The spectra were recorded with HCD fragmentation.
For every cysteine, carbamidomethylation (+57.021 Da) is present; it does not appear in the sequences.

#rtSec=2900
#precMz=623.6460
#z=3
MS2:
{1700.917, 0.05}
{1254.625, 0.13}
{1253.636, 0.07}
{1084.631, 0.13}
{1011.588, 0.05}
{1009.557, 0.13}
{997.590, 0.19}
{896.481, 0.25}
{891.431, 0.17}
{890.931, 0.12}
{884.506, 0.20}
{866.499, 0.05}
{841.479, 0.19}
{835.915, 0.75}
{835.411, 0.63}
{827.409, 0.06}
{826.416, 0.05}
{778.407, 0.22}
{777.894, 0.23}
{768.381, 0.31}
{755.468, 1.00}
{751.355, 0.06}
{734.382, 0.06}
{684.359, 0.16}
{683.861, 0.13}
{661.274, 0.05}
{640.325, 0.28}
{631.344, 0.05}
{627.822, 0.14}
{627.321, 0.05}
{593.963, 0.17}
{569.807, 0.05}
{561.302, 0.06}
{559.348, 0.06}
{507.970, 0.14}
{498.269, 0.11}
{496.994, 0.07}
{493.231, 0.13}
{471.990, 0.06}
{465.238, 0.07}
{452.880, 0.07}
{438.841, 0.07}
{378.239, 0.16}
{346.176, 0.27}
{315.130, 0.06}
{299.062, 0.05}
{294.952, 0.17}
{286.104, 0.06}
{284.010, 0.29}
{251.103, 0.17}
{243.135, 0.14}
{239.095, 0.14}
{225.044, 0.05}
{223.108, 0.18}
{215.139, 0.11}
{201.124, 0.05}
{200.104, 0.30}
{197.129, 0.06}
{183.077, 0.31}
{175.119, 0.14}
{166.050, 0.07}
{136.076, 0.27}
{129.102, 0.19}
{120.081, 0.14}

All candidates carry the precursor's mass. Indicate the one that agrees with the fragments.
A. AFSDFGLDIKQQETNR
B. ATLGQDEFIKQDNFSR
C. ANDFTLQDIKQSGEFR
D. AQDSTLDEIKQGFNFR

Which one? D, AQDSTLDEIKQGFNFR. The matched b and y ions number 1 for A, 1 for B, 1 for C and 14 for D.

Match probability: 99%
Labelled peaks:
175.119 → y1
640.325 → y5
768.381 → y6
896.481 → y7
1009.557 → y8
569.807 → y9++
1253.636 → y10
627.321 → y10++
683.861 → y11++
734.382 → y12++
777.894 → y13++
835.411 → y14++
200.104 → b2
315.130 → b3
751.355 → y6-NH3
826.416 → y14-H2O++
890.931 → y15-NH3++
183.077 → b2-NH3
120.081 → immonium F
684.359 → y11++ iso1
835.915 → y14++ iso1
891.431 → y15-NH3++ iso1